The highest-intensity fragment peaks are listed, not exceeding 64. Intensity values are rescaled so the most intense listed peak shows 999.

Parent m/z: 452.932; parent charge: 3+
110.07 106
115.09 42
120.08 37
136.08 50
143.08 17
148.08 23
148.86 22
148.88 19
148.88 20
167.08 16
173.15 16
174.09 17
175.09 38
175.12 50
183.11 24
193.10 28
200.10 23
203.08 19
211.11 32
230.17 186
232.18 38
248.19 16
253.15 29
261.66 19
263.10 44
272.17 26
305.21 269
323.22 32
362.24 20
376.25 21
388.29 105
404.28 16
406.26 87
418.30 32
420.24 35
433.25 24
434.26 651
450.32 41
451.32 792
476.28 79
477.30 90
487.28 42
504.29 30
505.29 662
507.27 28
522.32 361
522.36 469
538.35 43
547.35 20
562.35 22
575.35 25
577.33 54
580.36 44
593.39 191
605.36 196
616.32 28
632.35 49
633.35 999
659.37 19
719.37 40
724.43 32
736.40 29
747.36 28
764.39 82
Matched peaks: 451.32: y1, 522.36: y2, 593.39: y3, 724.43: y4, 434.26: b1, 505.29: b2, 633.35: b3, 764.39: b4, 487.28: b2-H2O, 616.32: b3-NH3, 747.36: b4-NH3, 406.26: a1, 477.30: a2, 605.36: a3, 736.40: a4, 115.09: int(AA-CO), 143.08: int(AA), 175.09: int(MA-CO), 200.10: int(AQ), 203.08: int(MA), 305.21: tag ion
First choice: (tmtpro)-EAQMAAK(tmtpro)
Certainty: 99%
Alternatives: none close
Formula: C46[13C]14H103N11[15N]4O17S | Explained intensity: 71% | Bond coverage: 6 of 6 | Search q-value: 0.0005 | Species: Mus musculus | Order not fixed by the main ion series: none

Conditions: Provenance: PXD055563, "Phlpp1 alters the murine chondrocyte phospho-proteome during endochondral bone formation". The origin of the sample is Mus musculus. Sample conditions: material: chondrocytes; extract: total protein (unenriched); fraction: 02. Peptides were generated by digestion with trypsin. These spectra were measured on Orbitrap Fusion Lumos.